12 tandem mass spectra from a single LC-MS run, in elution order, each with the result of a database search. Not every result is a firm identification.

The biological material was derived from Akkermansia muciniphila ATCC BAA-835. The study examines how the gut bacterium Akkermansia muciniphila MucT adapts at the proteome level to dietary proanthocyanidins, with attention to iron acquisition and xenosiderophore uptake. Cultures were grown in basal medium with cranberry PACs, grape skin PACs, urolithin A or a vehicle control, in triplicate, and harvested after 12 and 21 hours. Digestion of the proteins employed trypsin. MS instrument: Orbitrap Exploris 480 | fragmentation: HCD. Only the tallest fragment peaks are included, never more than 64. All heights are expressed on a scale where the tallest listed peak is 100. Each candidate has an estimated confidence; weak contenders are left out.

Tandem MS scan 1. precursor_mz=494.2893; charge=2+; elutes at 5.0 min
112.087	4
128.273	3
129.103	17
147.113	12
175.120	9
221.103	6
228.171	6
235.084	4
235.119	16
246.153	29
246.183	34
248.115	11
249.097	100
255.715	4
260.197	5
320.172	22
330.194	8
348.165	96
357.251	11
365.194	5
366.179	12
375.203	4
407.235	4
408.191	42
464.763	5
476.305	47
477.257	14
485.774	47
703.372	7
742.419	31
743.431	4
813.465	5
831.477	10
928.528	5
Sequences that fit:
#1 RKKAEEAR: confident
Cleavages seen: 5 of 7
Taxon: Akkermansia muciniphila
Peak annotations: 112.087 -> imm. R-NH3; 175.120 -> y1; 246.153 -> y2; 375.203 -> y3; 407.235 -> b7(2+); 485.774 -> precursor-NH3(2+); 703.372 -> y6; 742.419 -> b6; 813.465 -> b7; 831.477 -> y7

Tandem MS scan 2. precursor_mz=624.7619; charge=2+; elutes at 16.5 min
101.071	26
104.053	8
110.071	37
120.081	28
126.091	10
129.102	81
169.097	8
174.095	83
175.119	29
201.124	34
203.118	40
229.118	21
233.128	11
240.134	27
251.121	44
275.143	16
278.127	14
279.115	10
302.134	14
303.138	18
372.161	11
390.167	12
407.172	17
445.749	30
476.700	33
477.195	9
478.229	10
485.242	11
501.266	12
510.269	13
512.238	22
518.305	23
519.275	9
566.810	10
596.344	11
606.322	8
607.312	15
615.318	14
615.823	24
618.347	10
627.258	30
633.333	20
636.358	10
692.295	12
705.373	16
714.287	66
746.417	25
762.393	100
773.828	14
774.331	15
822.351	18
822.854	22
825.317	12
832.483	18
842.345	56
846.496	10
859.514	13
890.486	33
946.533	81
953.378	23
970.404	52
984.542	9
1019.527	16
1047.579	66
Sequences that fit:
#1 FMQQSGYECR: confident
Cleavages seen: 7 of 9
Taxon: Akkermansia muciniphila
Peak annotations: 101.071 -> imm. Q; 104.053 -> imm. M; 120.081 -> imm. F; 175.119 -> y1; 251.121 -> a2; 278.127 -> y2; 279.115 -> b2; 407.172 -> b3; 476.700 -> y8-H2O(2+); 477.195 -> y8-NH3(2+); 627.258 -> y5; 714.287 -> y6; 825.317 -> b7-NH3; 842.345 -> b7; 953.378 -> b8-H2O; 970.404 -> y8

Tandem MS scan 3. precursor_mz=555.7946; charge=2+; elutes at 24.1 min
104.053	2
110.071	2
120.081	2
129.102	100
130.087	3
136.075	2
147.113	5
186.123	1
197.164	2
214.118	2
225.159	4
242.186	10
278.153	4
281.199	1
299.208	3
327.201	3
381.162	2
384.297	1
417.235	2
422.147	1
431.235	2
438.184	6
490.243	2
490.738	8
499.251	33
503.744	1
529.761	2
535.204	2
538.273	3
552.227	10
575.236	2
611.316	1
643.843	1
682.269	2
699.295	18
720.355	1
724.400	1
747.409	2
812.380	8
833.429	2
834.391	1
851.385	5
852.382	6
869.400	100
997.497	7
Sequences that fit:
#1 LKGLFNGCMK: confident
Cleavages seen: 9 of 9
Taxon: Akkermansia muciniphila
Peak annotations: 104.053 -> imm. M; 120.081 -> imm. F; 129.102 -> y1-H2O; 130.087 -> y1-NH3; 147.113 -> y1; 186.123 -> KG internal; 225.159 -> b2-NH3; 242.186 -> b2; 278.153 -> y2; 281.199 -> b3-H2O; 299.208 -> b3; 381.162 -> y3; 422.147 -> FNGC internal; 438.184 -> y4; 490.738 -> y9-NH3(2+); 499.251 -> y9(2+); 535.204 -> y5-NH3; 552.227 -> y5; 682.269 -> y6-NH3; 699.295 -> y6; 812.380 -> y7; 833.429 -> b8; 852.382 -> y8-NH3; 869.400 -> y8; 997.497 -> y9

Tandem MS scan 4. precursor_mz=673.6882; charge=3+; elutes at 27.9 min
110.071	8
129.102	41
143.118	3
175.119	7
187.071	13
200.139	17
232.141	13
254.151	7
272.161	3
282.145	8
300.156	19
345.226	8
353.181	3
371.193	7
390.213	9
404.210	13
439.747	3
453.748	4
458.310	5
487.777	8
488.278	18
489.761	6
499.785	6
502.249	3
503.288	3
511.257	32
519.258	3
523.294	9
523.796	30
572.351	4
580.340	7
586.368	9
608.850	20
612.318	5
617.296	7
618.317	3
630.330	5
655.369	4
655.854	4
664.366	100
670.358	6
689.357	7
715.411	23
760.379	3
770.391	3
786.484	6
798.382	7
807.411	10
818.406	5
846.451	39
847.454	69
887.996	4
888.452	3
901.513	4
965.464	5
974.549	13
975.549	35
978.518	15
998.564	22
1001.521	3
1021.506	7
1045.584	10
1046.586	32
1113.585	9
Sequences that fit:
#1 GVERIDHVDPDITLNGLR: fairly confident
Cleavages seen: 9 of 17
Taxon: Akkermansia muciniphila
Peak annotations: 110.071 -> imm. H; 129.102 -> a2; 175.119 -> y1; 345.226 -> y3; 404.210 -> b7(2+); 453.748 -> b8(2+); 499.785 -> y9(2+); 502.249 -> b9-H2O(2+); 511.257 -> b9(2+); 572.351 -> y5; 617.296 -> b11(2+); 670.358 -> b6; 786.484 -> y7; 807.411 -> b7; 901.513 -> y8; 998.564 -> y9; 1021.506 -> b9; 1113.585 -> y10
Probably mixed in: EGIAKMEQILGR, 2+, precursor 672.87. Ions: 187.071 -> b2; 232.141 -> y2; 300.156 -> b3; 371.193 -> b4; 458.310 -> y4; 586.368 -> y5; 630.330 -> b6; 715.411 -> y6; 846.451 -> y7; 974.549 -> y8; 1045.584 -> y9

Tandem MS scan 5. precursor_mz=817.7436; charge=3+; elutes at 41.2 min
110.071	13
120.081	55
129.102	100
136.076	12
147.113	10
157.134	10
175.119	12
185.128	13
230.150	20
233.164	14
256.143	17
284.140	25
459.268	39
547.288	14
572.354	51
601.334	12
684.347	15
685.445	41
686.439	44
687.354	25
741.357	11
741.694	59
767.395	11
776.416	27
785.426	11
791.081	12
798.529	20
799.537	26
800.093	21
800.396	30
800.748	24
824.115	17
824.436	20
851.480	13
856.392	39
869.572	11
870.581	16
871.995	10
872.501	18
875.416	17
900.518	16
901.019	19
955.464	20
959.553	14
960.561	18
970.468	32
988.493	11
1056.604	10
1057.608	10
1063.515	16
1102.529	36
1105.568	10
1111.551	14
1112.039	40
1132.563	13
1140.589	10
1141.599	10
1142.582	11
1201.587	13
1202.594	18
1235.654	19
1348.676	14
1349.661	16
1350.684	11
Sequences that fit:
#1 TKPWFDNTLFVFVGDHGAGSAGK: fairly confident
Cleavages seen: 9 of 22
Taxon: Akkermansia muciniphila
Peak annotations: 110.071 -> imm. H; 120.081 -> imm. F; 129.102 -> y1-H2O; 147.113 -> y1; 230.150 -> b2; 547.288 -> y7; 684.347 -> y8; 856.392 -> y10; 955.464 -> y11; 1102.529 -> y12; 1111.551 -> y21(2+); 1201.587 -> y13; 1202.594 -> y13 iso1; 1348.676 -> y14

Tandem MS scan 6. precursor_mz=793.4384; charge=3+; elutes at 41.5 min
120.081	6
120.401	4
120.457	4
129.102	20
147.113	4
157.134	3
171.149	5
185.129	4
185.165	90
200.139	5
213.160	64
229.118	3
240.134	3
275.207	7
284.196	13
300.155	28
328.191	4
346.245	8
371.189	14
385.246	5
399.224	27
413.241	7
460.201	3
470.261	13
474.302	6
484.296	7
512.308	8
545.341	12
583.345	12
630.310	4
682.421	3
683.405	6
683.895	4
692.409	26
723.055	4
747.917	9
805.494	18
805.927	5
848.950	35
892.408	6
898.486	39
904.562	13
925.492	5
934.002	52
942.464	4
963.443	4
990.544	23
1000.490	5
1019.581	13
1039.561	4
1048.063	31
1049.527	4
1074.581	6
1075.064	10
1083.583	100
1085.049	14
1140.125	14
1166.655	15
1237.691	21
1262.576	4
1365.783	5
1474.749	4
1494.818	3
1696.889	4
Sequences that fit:
#1 VLADLAVSDEKAFDVIFAQAKK: confident
Cleavages seen: 20 of 21
Taxon: Akkermansia muciniphila
Peak annotations: 120.081 -> imm. F; 129.102 -> y1-H2O; 147.113 -> y1; 157.134 -> LA-CO internal; 185.129 -> LA internal; 185.165 -> a2; 200.139 -> KA internal; 213.160 -> b2; 229.118 -> DL internal; 275.207 -> y2; 284.196 -> b3; 300.155 -> LAD internal; 346.245 -> y3; 399.224 -> b4; 413.241 -> LADL internal; 460.201 -> SDEK internal; 474.302 -> y4; 512.308 -> b5; 545.341 -> y5; 583.345 -> b6; 682.421 -> b7; 683.405 -> y12(2+); 692.409 -> y6; 747.917 -> y13(2+); 805.494 -> y7; 848.950 -> y15(2+); 898.486 -> y16(2+); 904.562 -> y8; 925.492 -> y17-NH3(2+); 934.002 -> y17(2+); 990.544 -> y18(2+); 1019.581 -> y9; 1048.063 -> y19(2+); 1074.581 -> y20-H2O(2+); 1075.064 -> y20-NH3(2+); 1083.583 -> y20(2+); 1140.125 -> y21(2+); 1166.655 -> y10; 1237.691 -> y11; 1365.783 -> y12; 1474.749 -> b14; 1494.818 -> y13; 1696.889 -> y15

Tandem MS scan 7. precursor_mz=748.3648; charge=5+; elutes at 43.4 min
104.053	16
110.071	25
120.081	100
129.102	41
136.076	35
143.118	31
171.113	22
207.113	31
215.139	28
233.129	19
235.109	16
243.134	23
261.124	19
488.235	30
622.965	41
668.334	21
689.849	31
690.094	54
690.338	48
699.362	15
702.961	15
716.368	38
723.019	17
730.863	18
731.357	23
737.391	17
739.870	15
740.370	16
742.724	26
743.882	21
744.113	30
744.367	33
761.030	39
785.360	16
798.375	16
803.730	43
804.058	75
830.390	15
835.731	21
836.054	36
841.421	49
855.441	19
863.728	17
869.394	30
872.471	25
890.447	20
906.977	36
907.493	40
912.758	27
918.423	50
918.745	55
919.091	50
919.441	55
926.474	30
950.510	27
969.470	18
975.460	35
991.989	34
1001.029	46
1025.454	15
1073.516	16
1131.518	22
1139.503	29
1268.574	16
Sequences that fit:
#1 VAGINFNVGIFTNLTQDHLDYHHTMENYFQAK: fairly confident
Cleavages seen: 8 of 31
Taxon: Akkermansia muciniphila
Peak annotations: 104.053 -> imm. M; 110.071 -> imm. H; 120.081 -> imm. F; 129.102 -> y1-H2O; 136.076 -> imm. Y; 143.118 -> a2; 171.113 -> b2; 716.368 -> b7; 855.441 -> b9-NH3; 869.394 -> y21(3+); 872.471 -> b9; 918.423 -> y22(3+); 1131.518 -> y9; 1139.503 -> y18(2+); 1268.574 -> y10

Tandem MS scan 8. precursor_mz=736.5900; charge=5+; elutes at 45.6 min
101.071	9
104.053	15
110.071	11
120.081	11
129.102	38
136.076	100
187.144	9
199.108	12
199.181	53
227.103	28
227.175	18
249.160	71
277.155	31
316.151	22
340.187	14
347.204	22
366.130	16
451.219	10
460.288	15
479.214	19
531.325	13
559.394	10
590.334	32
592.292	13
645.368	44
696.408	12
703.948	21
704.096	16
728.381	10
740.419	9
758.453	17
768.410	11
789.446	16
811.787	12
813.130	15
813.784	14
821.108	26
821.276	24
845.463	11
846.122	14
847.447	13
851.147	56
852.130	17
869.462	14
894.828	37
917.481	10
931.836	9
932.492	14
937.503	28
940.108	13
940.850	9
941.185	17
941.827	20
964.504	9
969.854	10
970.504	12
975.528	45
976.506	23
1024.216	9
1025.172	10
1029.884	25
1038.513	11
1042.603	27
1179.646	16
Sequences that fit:
#1 IYSDLYNQMNAFSLRDKLDLVHGNILNAITAR: confident
Cleavages seen: 18 of 31
Taxon: Akkermansia muciniphila
Peak annotations: 101.071 -> imm. Q; 104.053 -> imm. M; 110.071 -> imm. H; 120.081 -> imm. F; 136.076 -> imm. Y; 199.181 -> IL-CO internal; 227.175 -> IL internal; 249.160 -> a2; 277.155 -> b2; 316.151 -> SDL internal; 347.204 -> y3; 366.130 -> YSD internal; 451.219 -> a4; 460.288 -> y4; 479.214 -> b4; 531.325 -> y5; 590.334 -> y11(2+); 592.292 -> b5; 645.368 -> y6; 696.408 -> y13(2+); 740.419 -> y20(3+); 758.453 -> y7; 789.446 -> y21(3+); 813.130 -> y22(3+); 851.147 -> y23(3+); 894.828 -> y24(3+); 937.503 -> y25(3+); 975.528 -> y26(3+); 1029.884 -> y27(3+); 1042.603 -> y10; 1179.646 -> y11

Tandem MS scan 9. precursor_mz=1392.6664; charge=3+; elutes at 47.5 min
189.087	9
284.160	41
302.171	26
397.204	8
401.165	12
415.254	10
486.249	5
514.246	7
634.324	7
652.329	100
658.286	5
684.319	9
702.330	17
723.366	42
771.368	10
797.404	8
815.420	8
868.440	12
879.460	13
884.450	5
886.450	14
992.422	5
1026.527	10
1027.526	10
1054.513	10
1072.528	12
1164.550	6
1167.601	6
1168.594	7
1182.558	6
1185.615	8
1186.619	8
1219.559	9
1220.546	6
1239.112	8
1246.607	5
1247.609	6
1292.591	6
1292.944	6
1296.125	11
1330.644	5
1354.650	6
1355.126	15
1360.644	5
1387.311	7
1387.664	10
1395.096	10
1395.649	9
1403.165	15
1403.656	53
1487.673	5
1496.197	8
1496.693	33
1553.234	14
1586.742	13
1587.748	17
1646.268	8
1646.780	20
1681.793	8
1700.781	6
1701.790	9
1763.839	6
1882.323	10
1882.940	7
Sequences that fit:
#1 TSIIGDDIAWIWPHEDGTFHAINPENGYFGVAPGTSYK: fairly confident
Cleavages seen: 17 of 37
Taxon: Akkermansia muciniphila
Peak annotations: 189.087 -> b2; 284.160 -> b3-H2O; 302.171 -> b3; 397.204 -> y3; 401.165 -> IGDD internal; 415.254 -> b4; 486.249 -> WIW internal; 634.324 -> y6-H2O; 652.329 -> y6; 684.319 -> b7-H2O; 702.330 -> b7; 723.366 -> y7; 797.404 -> b8-H2O; 815.420 -> b8; 868.440 -> b9-H2O; 879.460 -> y9; 886.450 -> b9; 1026.527 -> y10; 1027.526 -> y10 iso1; 1054.513 -> b10-H2O; 1072.528 -> b10; 1167.601 -> b11-H2O; 1185.615 -> b11; 1186.619 -> b11 iso1; 1246.607 -> y12; 1247.609 -> y12 iso1; 1360.644 -> y13; 1487.673 -> y27-NH3(2+); 1496.197 -> y27(2+); 1586.742 -> y15; 1587.748 -> y15 iso1; 1700.781 -> y16; 1701.790 -> y16 iso1

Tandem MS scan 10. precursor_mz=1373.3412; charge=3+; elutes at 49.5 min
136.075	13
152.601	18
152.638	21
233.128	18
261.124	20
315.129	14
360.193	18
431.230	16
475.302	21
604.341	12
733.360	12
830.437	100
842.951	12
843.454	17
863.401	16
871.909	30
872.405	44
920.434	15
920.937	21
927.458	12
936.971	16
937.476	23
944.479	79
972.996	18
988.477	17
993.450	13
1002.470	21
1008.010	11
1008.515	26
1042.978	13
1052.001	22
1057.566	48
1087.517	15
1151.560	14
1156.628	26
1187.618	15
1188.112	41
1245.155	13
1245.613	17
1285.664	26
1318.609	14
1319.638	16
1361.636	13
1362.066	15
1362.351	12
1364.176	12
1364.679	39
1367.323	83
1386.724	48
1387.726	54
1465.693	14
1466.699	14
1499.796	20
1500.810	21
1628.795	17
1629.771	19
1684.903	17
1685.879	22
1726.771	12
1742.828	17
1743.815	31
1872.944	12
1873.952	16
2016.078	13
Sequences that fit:
#1 QGELLEEYRDAFYNPYVAAGM(+15.99)GQITEVINPEETRAK: tentative
#2 QGELLEEYRDAFYNP(+15.99)YVAAGMGQITEVINPEETRAK: tentative
Taxon: Akkermansia muciniphila
Peak annotations (first sequence): 136.075 -> imm. Y; 315.129 -> b3; 360.193 -> PYV internal; 431.230 -> PYVA internal; 475.302 -> y4; 604.341 -> y5; 830.437 -> y7; 842.951 -> y15(2+); 843.454 -> y15(2+) iso1; 927.458 -> y8-NH3; 944.479 -> y8; 1057.566 -> y9; 1156.628 -> y10; 1285.664 -> y11; 1367.323 -> precursor-H2O(3+); 1386.724 -> y12; 1387.726 -> y12 iso1; 1499.796 -> y13; 1500.810 -> y13 iso1; 1684.903 -> y15

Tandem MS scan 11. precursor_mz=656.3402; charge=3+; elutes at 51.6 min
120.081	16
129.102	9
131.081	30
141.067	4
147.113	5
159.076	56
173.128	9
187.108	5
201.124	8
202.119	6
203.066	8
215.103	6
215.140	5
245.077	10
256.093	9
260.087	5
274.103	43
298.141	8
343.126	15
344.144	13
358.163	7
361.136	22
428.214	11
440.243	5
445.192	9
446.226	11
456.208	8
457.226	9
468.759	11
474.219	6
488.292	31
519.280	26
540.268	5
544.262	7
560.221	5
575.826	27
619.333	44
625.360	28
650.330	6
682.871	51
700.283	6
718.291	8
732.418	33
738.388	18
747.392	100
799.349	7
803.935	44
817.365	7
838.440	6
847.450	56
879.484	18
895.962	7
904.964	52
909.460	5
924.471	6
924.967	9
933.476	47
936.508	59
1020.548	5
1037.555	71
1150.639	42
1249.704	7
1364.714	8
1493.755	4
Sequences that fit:
#1 TGDSLEDVLTGFLMGRQK: fairly confident
Cleavages seen: 15 of 17
Taxon: Akkermansia muciniphila
Peak annotations: 120.081 -> imm. F; 129.102 -> y1-H2O; 131.081 -> a2; 141.067 -> b2-H2O; 147.113 -> y1; 159.076 -> b2; 173.128 -> SL-CO internal; 187.108 -> DV-CO internal; 201.124 -> SL internal; 203.066 -> DS internal; 215.103 -> DV internal; 215.140 -> LT internal; 245.077 -> ED internal; 256.093 -> b3-H2O; 260.087 -> GDS internal; 274.103 -> b3; 343.126 -> b4-H2O; 344.144 -> EDV internal; 358.163 -> LED internal; 361.136 -> b4; 440.243 -> y7(2+); 445.192 -> DSLE internal; 446.226 -> a5; 456.208 -> b5-H2O; 457.226 -> LEDV internal; 468.759 -> y8(2+); 474.219 -> b5; 488.292 -> y4; 519.280 -> y9(2+); 575.826 -> y10(2+); 619.333 -> y5; 625.360 -> y11(2+); 650.330 -> precursor-H2O(3+); 682.871 -> y12(2+); 700.283 -> b7-H2O; 718.291 -> b7; 732.418 -> y6; 738.388 -> y13-H2O(2+); 747.392 -> y13(2+); 799.349 -> b8-H2O; 803.935 -> y14(2+); 817.365 -> b8; 838.440 -> y15-H2O(2+); 847.450 -> y15(2+); 879.484 -> y7; 895.962 -> y16-H2O(2+); 904.964 -> y16(2+); 924.471 -> y17-H2O(2+); 924.967 -> y17-NH3(2+); 933.476 -> y17(2+); 936.508 -> y8; 1037.555 -> y9; 1150.639 -> y10; 1249.704 -> y11

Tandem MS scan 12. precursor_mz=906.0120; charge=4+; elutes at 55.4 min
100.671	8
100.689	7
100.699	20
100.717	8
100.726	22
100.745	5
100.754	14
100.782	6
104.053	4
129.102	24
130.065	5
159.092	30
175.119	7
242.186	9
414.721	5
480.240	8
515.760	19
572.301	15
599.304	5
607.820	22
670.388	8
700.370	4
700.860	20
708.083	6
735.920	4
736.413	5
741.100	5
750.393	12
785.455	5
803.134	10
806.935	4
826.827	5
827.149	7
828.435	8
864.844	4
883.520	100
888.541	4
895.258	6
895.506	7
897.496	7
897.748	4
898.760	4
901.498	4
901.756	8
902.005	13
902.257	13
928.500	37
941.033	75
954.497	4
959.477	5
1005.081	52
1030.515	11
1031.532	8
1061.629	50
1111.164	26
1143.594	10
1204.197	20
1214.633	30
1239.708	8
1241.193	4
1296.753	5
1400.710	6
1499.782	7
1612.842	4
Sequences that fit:
#1 SRGQSLAQMALAWVLKDPVVTTALIGASRPSQIR: fairly confident
Cleavages seen: 14 of 33
Taxon: Akkermansia muciniphila
Peak annotations: 104.053 -> imm. M; 159.092 -> imm. W; 175.119 -> y1; 242.186 -> LK internal; 414.721 -> b8(2+); 480.240 -> b9(2+); 515.760 -> b10(2+); 572.301 -> b11(2+); 599.304 -> b12-NH3(2+); 607.820 -> b12(2+); 670.388 -> y19(3+); 700.370 -> b7; 700.860 -> b13(2+); 708.083 -> y20(3+); 735.920 -> y14(2+); 741.100 -> y21(3+); 750.393 -> b14(2+); 785.455 -> y15(2+); 803.134 -> y22(3+); 806.935 -> b15(2+); 828.435 -> b8; 883.520 -> y17(2+); 897.496 -> y8-NH3; 901.498 -> precursor-H2O(4+); 901.756 -> precursor-NH3(4+); 902.005 -> precursor-NH3(4+) iso1; 902.257 -> precursor-NH3(4+) iso2; 928.500 -> b17(2+); 941.033 -> y18(2+); 959.477 -> b9; 1005.081 -> y19(2+); 1030.515 -> b10; 1061.629 -> y20(2+); 1111.164 -> y21(2+); 1143.594 -> b11; 1204.197 -> y22(2+); 1214.633 -> b12; 1239.708 -> y23(2+); 1400.710 -> b13; 1499.782 -> b14